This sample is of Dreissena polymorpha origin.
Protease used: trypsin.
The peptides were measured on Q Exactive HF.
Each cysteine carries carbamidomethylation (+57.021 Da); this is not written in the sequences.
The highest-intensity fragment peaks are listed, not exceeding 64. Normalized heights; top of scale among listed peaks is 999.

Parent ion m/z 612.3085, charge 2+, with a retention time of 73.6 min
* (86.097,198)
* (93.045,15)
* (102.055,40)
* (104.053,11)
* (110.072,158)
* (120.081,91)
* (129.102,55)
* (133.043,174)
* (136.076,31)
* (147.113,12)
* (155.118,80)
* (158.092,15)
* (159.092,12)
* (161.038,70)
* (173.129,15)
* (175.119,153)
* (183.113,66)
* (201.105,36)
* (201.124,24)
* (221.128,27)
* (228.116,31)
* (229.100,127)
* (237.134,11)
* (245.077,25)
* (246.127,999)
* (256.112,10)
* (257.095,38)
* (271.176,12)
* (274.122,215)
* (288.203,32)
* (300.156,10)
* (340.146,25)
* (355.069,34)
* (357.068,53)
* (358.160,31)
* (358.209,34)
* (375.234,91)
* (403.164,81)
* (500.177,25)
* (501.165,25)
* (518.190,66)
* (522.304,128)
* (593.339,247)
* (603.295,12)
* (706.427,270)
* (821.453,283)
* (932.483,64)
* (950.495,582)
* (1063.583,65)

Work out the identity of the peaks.
175.12 y1 +R | 288.20 y2 +I | 375.23 y3 +S | 522.30 y4 +F | 593.34 y5 +A | 706.43 y6 +L | 821.45 y7 +D | 950.50 y8 +E | 1063.58 y9 +L | 274.12 b2 +CL | 403.16 b3 +E | 518.19 b4 +D | 158.09 y1-NH3 | 271.18 y2-NH3 | 358.21 y3-NH3 | 932.48 y8-H2O | 256.11 b2-H2O | 500.18 b4-H2O | 133.04 a1 | 246.13 a2 | 173.13 internal SI-CO | 183.11 internal SI-H2O | 201.12 internal SI | 245.08 internal ED | 300.16 internal DLA | 358.16 internal LED | 86.10 imm. L/I | 102.06 imm. E | 120.08 imm. F

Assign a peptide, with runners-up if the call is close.
CLEDLAFSIR, 99%